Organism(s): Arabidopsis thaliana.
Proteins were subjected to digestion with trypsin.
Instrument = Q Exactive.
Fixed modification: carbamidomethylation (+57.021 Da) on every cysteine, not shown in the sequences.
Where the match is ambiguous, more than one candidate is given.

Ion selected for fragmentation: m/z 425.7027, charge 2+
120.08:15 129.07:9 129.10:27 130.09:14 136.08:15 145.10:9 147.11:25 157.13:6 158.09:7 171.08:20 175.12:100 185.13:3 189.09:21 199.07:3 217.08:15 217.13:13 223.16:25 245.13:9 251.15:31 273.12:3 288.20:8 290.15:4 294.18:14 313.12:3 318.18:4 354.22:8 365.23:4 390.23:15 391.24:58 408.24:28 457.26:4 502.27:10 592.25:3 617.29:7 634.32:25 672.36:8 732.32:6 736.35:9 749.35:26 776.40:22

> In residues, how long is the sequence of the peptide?
Its length is 7 residues.

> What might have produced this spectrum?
{"TDNEPFK": 0.99}

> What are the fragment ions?
mz,ion
391.24,y3
129.10,y1-18
749.35,y6
634.32,y5
147.11,y1
189.09,a2
217.08,b2
120.08,imm. F
130.09,y1-17
294.18,y2
502.27,y4-18
617.29,y5-17
732.32,y6-17
199.07,b2-18
313.12,b3-18